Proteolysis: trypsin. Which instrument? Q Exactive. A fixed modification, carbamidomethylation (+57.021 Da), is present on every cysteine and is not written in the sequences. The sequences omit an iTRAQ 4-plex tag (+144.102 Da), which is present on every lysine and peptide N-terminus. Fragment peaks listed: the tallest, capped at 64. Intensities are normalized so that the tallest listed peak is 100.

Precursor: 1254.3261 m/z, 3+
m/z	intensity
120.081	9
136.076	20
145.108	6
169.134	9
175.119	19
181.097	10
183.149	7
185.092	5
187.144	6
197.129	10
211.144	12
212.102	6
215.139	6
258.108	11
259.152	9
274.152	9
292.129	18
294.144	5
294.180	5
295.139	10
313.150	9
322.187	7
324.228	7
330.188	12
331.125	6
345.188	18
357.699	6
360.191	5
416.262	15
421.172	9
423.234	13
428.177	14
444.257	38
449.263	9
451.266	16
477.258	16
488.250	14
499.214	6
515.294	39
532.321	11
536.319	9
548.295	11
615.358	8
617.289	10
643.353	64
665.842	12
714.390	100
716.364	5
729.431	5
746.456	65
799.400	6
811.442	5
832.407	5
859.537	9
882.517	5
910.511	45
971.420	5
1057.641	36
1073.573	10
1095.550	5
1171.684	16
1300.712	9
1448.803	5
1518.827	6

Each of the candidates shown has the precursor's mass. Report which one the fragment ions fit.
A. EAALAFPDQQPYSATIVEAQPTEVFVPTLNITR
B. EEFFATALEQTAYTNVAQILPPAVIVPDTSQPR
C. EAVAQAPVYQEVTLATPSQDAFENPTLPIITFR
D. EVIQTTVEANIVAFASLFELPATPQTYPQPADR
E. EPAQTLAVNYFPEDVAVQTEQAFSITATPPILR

C, EAVAQAPVYQEVTLATPSQDAFENPTLPIITFR.

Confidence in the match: confident
Assignments: 120.081 imm. F, 136.076 imm. Y, 145.108 tag ion, 169.134 internal PV-28, 175.119 y1, 183.149 internal LP-28, 185.092 internal PS, 187.144 internal TL-28, 197.129 internal PV, 211.144 internal LP, 212.102 internal NP, 215.139 internal TL, 258.108 internal QE, 274.152 b1, 292.129 internal YQ, 295.139 internal PSQ-18, 313.150 internal PSQ, 322.187 y2, 324.228 internal LPI, 331.125 internal SQD, 345.188 b2, 360.191 internal PVY, 416.262 a3, 421.172 internal YQE, 423.234 y3, 428.177 internal PSQD, 444.257 b3, 488.250 internal PVYQ, 499.214 internal PSQDA, 515.294 b4, 536.319 y4, 615.358 a5, 617.289 internal PVYQE, 643.353 b5, 714.390 b6, 716.364 internal PVYQEV, 729.431 y6-17, 746.456 y6, 811.442 b7, 859.537 y7, 882.517 a8, 910.511 b8, 1057.641 y9, 1073.573 b9, 1171.684 y10, 1518.827 y13